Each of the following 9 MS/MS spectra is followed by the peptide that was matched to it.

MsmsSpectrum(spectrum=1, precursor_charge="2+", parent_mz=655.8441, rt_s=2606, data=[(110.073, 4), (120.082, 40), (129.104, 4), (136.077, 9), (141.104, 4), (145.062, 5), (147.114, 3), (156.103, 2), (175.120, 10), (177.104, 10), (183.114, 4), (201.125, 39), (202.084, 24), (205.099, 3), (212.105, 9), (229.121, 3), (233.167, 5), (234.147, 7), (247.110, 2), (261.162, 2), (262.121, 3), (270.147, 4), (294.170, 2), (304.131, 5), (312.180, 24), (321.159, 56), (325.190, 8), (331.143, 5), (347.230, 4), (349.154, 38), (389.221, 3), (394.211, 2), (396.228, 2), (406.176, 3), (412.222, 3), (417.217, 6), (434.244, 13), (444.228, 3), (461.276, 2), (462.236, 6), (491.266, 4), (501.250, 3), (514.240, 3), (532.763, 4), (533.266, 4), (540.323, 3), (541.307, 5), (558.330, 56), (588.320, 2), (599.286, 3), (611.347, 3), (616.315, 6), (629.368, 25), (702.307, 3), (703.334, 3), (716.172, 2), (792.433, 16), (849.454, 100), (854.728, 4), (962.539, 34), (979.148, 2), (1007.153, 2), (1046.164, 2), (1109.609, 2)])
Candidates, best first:
* SGGFIGYAPNLSK	99%
Cleavages seen: 11 of 12 | Neutral mass: 1309.674 Da
Assigned peaks: 120.082: imm. F, 129.104: y1-H2O, 136.077: imm. Y, 145.062: b2, 147.114: y1, 177.104: int(GF-CO), 183.114: int(LS-H2O), 201.125: int(LS), 202.084: b3, 205.099: int(GF), 212.105: int(PN), 233.167: int(FI-CO), 234.147: y2, 261.162: int(FI), 262.121: int(GGF), 321.159: a4, 325.190: int(PNL), 331.143: b4-H2O, 347.230: y3, 349.154: b4, 396.228: int(APNL), 412.222: int(PNLS), 434.244: a5, 444.228: b5-H2O, 461.276: y4, 462.236: b5, 501.250: b6-H2O, 540.323: y5-H2O, 541.307: y5-NH3, 558.330: y5, 629.368: y6, 792.433: y7, 849.454: y8, 962.539: y9, 1109.609: y10

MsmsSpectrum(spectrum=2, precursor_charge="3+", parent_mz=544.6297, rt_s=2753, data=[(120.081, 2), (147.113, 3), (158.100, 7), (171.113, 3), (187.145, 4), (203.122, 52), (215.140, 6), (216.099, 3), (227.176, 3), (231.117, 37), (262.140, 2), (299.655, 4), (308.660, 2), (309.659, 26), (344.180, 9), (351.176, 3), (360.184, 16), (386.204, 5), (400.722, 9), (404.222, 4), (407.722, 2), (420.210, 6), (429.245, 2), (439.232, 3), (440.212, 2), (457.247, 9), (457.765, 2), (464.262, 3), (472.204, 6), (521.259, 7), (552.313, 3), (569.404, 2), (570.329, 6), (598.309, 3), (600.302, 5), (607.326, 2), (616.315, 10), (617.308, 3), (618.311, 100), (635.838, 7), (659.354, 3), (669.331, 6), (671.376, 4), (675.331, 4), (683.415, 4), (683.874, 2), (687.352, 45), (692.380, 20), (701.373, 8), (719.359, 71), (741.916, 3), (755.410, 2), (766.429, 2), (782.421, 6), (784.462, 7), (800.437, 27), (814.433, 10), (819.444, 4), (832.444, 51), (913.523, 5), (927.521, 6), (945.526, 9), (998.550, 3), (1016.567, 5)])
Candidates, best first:
* MVLGSQALLTPTSADK	99%
Cleavages seen: 10 of 15 | Neutral mass: 1630.867 Da
Assigned peaks: 147.113: y1, 171.113: int(LG), 187.145: int(LT-CO), 203.122: a2, 215.140: int(LT), 216.099: int(SQ), 227.176: int(LL), 231.117: b2, 262.140: y2, 309.659: y6^2+, 351.176: y7-H2O^2+, 360.184: y7^2+, 386.204: int(LGSQ), 407.722: y8-H2O^2+, 420.210: y4, 464.262: y9-H2O^2+, 472.204: int(PTSAD), 521.259: y5, 598.309: b6-H2O, 600.302: y6-H2O, 607.326: y12-H2O^2+, 616.315: b6, 618.311: y6, 635.838: y13-H2O^2+, 659.354: a7, 687.352: b7, 692.380: y14-H2O^2+, 719.359: y7, 741.916: y15-H2O^2+, 782.421: b8-H2O, 800.437: b8, 814.433: y8-H2O, 832.444: y8, 913.523: b9, 927.521: y9-H2O, 945.526: y9, 998.550: y10-H2O, 1016.567: y10

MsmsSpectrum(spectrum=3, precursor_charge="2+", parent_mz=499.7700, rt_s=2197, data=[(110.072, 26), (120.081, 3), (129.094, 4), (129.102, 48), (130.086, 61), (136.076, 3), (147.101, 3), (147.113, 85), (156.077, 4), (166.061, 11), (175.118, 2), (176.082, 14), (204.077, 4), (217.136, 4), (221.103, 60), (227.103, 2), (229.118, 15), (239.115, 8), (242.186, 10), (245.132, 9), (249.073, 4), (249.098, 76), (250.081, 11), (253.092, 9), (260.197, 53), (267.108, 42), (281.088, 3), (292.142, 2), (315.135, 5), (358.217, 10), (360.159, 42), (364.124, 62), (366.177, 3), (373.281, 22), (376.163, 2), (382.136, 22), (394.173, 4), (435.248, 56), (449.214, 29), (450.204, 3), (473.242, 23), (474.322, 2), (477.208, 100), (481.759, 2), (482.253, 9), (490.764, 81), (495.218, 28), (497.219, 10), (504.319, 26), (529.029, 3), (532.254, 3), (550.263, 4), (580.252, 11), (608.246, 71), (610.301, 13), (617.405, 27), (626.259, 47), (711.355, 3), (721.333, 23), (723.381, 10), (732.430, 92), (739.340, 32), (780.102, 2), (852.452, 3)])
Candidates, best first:
* EHDLMLLK	99%
Cleavages seen: 7 of 7 | Neutral mass: 997.525 Da
Assigned peaks: 110.072: imm. H, 129.102: y1-H2O, 130.086: y1-NH3, 147.113: y1, 217.136: int(LM-CO), 229.118: int(DL), 239.115: a2, 242.186: y2-H2O, 245.132: int(LM), 249.098: b2-H2O, 253.092: int(HD), 260.197: y2, 267.108: b2, 358.217: int(LML), 360.159: int(DLM), 364.124: b3-H2O, 366.177: int(HDL), 373.281: y3, 382.136: b3, 435.248: y7^2+, 473.242: int(DLML), 477.208: b4-H2O, 490.764: prec-H2O^2+, 495.218: b4, 497.219: int(HDLM), 504.319: y4, 608.246: b5-H2O, 617.405: y5, 626.259: b5, 721.333: b6-H2O, 732.430: y6, 739.340: b6

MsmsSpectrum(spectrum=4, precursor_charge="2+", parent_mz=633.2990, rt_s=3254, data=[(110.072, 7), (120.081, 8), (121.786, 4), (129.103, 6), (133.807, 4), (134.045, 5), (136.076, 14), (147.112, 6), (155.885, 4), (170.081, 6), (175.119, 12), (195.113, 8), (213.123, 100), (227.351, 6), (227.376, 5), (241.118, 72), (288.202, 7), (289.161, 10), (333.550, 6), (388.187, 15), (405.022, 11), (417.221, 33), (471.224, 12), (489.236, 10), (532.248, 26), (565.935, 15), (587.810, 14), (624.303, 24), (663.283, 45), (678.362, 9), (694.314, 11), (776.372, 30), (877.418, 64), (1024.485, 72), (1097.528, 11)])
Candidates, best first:
* [+42.0106]-QAFTIMDQNR	99%
Cleavages seen: 8 of 9 | Neutral mass: 1264.583 Da
Assigned peaks: 120.081: imm. F, 175.119: y1, 289.161: y2, 417.221: y3, 532.248: y4, 663.283: y5, 776.372: y6, 877.418: y7, 1024.485: y8

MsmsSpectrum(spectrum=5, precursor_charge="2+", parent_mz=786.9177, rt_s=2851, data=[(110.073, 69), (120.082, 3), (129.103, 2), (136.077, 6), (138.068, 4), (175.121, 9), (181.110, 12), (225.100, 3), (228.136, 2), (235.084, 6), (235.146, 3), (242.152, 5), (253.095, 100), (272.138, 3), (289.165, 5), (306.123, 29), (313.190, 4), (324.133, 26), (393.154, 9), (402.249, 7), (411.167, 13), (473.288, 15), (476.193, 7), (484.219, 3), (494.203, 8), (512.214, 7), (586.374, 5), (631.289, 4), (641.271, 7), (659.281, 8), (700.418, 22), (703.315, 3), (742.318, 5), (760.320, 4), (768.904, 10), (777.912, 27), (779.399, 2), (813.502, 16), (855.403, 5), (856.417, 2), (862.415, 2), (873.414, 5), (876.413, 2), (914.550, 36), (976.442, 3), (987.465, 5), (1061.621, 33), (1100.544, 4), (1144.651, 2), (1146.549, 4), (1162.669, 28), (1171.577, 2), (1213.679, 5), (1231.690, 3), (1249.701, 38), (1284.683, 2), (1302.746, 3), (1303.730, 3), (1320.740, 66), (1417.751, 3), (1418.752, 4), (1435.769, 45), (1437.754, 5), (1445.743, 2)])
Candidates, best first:
* HDASTFTINIALNR	99%
Cleavages seen: 13 of 13 | Neutral mass: 1571.821 Da
Assigned peaks: 110.073: imm. H, 120.082: imm. F, 175.121: y1, 225.100: a2, 228.136: int(IN), 235.084: b2-H2O, 253.095: b2, 272.138: y2-NH3, 289.165: y2, 306.123: b3-H2O, 324.133: b3, 393.154: b4-H2O, 402.249: y3, 411.167: b4, 473.288: y4, 484.219: a5, 494.203: b5-H2O, 512.214: b5, 586.374: y5, 631.289: a6, 641.271: b6-H2O, 659.281: b6, 700.418: y6, 742.318: b7-H2O, 777.912: prec-H2O^2+, 813.502: y7, 855.403: b8-H2O, 873.414: b8, 914.550: y8, 987.465: b9, 1061.621: y9, 1100.544: b10, 1144.651: y10-H2O, 1162.669: y10, 1171.577: b11, 1231.690: y11-H2O, 1249.701: y11, 1320.740: y12, 1417.751: y13-H2O, 1418.752: y13-NH3, 1435.769: y13

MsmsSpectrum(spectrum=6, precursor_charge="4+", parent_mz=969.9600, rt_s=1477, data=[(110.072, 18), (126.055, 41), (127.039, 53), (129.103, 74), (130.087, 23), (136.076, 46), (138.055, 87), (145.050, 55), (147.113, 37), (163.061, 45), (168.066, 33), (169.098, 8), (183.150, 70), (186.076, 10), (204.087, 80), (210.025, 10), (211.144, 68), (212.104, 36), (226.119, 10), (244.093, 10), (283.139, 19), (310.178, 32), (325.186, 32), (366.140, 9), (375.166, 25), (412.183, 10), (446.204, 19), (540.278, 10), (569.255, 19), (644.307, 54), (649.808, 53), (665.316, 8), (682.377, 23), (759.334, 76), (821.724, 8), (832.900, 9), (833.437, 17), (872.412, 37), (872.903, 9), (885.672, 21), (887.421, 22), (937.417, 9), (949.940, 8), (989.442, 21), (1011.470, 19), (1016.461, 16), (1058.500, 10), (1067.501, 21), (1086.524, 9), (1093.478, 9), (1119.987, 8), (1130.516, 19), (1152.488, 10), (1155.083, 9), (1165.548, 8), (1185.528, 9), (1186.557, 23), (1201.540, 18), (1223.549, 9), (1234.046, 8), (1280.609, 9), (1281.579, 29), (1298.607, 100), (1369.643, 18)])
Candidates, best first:
* LPLNEDVNKQEEKNEDHTPNYAPANEKN[+0.9840]GNYYK	90%
Cleavages seen: 9 of 32 | Neutral mass: 3875.811 Da
Assigned peaks: 110.072: imm. H, 129.103: y1-H2O, 130.087: y1-NH3, 136.076: imm. Y, 147.113: y1, 169.098: int(AP), 183.150: a2, 211.144: b2, 212.104: int(PN), 244.093: int(NE), 283.139: int(PAN), 310.178: y2, 325.186: int(PLN), 375.166: int(PNY), 412.183: int(PANE), 446.204: int(PNYA), 540.278: int(PANEK), 569.255: int(PLNED), 644.307: y5, 649.808: y11^2+, 665.316: b6-NH3, 759.334: y6, 872.412: y15^2+, 1058.500: b18-H2O^2+, 1067.501: b18^2+, 1130.516: y9, 1281.579: y11-NH3, 1298.607: y11, 1369.643: y12

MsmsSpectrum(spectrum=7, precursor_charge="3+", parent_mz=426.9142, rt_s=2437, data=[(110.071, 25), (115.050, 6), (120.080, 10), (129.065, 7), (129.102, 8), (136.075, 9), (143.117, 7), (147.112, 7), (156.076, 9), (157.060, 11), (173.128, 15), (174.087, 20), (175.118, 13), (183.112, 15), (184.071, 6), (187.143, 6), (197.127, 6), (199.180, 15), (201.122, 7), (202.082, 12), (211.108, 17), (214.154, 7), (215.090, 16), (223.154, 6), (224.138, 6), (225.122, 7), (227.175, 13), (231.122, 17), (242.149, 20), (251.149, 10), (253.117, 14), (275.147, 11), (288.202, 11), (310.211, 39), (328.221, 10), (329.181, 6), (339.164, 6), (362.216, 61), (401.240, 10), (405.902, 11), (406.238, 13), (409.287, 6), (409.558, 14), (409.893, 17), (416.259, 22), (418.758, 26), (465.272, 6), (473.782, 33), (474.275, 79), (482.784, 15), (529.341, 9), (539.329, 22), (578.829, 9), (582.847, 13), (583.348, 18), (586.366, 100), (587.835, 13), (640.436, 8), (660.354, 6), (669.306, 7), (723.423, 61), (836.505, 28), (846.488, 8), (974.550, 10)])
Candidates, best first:
* NSLQLHGLQLR	99%
Cleavages seen: 10 of 10 | Neutral mass: 1277.721 Da
Assigned peaks: 110.071: imm. H, 173.128: int(SL-CO), 174.087: a2, 175.118: y1, 183.112: int(SL-H2O), 184.071: b2-H2O, 201.122: int(SL), 202.082: b2, 214.154: int(LQ-CO), 223.154: int(LH-CO), 242.149: int(LQ), 251.149: int(LH), 288.202: y2, 329.181: int(SLQ), 362.216: y6^2+, 416.259: y3, 418.758: y7^2+, 474.275: y8-NH3^2+, 482.784: y8^2+, 529.341: y4, 539.329: y9^2+, 582.847: y10^2+, 583.348: y10^2+ 13C, 586.366: y5, 723.423: y6, 836.505: y7

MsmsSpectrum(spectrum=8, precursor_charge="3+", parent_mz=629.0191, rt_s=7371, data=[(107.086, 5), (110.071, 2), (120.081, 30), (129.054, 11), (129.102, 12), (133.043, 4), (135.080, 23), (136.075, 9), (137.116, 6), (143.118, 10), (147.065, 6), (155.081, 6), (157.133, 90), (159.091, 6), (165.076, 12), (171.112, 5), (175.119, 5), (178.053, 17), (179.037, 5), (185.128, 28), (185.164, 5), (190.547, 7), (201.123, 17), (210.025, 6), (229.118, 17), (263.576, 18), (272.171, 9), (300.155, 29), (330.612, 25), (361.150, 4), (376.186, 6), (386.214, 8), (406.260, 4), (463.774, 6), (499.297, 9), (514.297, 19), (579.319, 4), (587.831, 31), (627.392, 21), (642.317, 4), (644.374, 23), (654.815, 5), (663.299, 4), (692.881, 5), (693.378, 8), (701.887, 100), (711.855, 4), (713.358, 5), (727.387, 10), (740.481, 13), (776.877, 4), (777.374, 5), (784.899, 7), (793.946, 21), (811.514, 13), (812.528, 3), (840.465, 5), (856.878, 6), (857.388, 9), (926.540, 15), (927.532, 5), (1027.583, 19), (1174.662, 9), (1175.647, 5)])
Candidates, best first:
* [+42.0106]-QKAIDLFTDAIKLNPR	90%
Cleavages seen: 13 of 15 | Neutral mass: 1884.035 Da
Assigned peaks: 120.081: imm. F, 157.133: int(AI-CO), 175.119: y1, 185.128: int(AI), 201.123: int(ID-CO), 229.118: int(ID), 272.171: y2, 300.155: int(AID), 376.186: int(DLF), 386.214: y3, 406.260: y7^2+, 463.774: y8^2+, 499.297: y4, 514.297: y9^2+, 579.319: y10-NH3^2+, 587.831: y10^2+, 627.392: y5, 644.374: y11^2+, 692.881: y12-H2O^2+, 693.378: y12-NH3^2+, 701.887: y12^2+, 740.481: y6, 793.946: y14^2+, 811.514: y7, 840.465: b7-H2O, 926.540: y8, 1027.583: y9, 1174.662: y10

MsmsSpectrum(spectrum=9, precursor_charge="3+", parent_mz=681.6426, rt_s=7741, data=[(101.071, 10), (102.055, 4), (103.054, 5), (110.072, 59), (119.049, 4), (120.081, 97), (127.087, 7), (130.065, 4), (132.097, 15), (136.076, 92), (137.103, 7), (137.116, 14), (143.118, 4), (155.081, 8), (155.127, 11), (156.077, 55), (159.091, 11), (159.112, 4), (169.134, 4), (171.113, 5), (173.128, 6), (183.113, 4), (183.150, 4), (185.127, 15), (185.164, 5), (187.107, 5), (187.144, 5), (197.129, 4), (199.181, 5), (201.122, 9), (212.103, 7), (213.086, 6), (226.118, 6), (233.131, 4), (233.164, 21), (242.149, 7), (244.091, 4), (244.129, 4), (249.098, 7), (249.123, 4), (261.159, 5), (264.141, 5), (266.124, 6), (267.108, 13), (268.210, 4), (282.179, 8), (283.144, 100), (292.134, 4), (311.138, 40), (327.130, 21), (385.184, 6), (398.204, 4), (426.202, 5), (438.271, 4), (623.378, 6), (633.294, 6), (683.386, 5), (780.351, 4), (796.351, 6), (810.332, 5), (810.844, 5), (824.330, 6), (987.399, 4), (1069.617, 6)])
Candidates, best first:
* FYIPGGDVTC[+57.0215]HYTFTQH	90%
Cleavages seen: 5 of 16 | Neutral mass: 2041.906 Da
Assigned peaks: 101.071: imm. Q, 110.072: imm. H, 120.081: imm. F, 127.087: int(PG-CO), 136.076: imm. Y, 155.081: int(PG), 156.077: y1, 173.128: int(VT-CO), 183.113: int(VT-H2O), 201.122: int(VT), 212.103: int(PGG), 249.123: int(TF), 266.124: y2-H2O, 267.108: y2-NH3, 283.144: a2, 311.138: b2, 327.130: int(PGGD), 385.184: y3, 633.294: y5, 796.351: y6

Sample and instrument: Organism: Homo sapiens. Fragmentation method: HCD.